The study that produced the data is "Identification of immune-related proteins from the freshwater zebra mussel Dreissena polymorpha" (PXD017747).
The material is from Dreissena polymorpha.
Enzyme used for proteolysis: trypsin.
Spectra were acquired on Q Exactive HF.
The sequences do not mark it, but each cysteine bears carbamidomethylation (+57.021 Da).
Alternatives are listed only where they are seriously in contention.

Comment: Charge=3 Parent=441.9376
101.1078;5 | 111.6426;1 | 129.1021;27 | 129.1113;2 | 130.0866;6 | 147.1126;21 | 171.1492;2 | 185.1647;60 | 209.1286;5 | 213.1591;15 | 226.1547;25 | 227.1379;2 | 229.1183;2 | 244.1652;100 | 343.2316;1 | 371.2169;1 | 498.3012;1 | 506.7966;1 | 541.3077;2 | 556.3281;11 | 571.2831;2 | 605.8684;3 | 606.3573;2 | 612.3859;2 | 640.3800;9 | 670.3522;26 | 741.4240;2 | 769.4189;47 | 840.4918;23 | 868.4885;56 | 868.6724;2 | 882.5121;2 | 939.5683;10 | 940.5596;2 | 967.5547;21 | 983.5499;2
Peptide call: IVVELRGDVVPK
Chance of being right: 0.99
Modifications: none
Backbone bonds with an ion: 7 of 11
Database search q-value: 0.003
Neutral mass: 1322.791 Da
Labelled peaks:
101.1078;5 K immonium | 111.6426;1 unknown | 129.1021;27 y1-H2O | 129.1113;2 unknown | 130.0866;6 y1-NH3 | 147.1126;21 y1 | 171.1492;2 unknown | 185.1647;60 a2 | 209.1286;5 unknown | 213.1591;15 b2 | 226.1547;25 y2-H2O | 227.1379;2 y2-NH3 | 229.1183;2 int(VE) | 244.1652;100 y2 | 343.2316;1 y3 | 371.2169;1 unknown | 498.3012;1 int(VELR) | 506.7966;1 y9++ | 541.3077;2 unknown | 556.3281;11 y10++ | 571.2831;2 unknown | 605.8684;3 y11++ | 606.3573;2 unknown | 612.3859;2 unknown | 640.3800;9 unknown | 670.3522;26 unknown | 741.4240;2 unknown | 769.4189;47 unknown | 840.4918;23 unknown | 868.4885;56 unknown | 868.6724;2 unknown | 882.5121;2 b8 | 939.5683;10 unknown | 940.5596;2 unknown | 967.5547;21 unknown | 983.5499;2 unknown